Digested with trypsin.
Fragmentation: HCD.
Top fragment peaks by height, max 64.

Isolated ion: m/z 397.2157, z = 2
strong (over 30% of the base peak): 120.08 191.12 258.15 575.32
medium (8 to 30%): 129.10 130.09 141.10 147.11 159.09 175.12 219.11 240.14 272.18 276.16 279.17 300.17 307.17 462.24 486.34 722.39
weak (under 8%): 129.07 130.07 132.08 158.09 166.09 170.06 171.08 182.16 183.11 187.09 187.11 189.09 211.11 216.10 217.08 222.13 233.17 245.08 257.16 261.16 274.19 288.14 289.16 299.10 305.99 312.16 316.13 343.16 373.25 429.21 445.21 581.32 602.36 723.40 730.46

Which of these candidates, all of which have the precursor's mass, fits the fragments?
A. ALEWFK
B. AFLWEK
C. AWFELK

Best fit: B
The b and y ions that match come to 2 for A, 6 for B and 2 for C.

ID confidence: 0.99
Matched peaks: {"120.08": "immonium F", "129.10": "y(1)-H2O", "130.09": "y(1)-NH3", "147.11": "y(1)", "159.09": "immonium W", "191.12": "a(2)", "219.11": "b(2)", "233.17": "int(FL-CO)", "258.15": "y(2)-H2O", "261.16": "int(FL)", "272.18": "int(LW-CO)", "276.16": "y(2)", "288.14": "int(WE-CO)", "300.17": "int(LW)", "316.13": "int(WE)", "429.21": "int(LWE)", "445.21": "y(3)-NH3", "462.24": "y(3)", "575.32": "y(4)", "722.39": "y(5)"}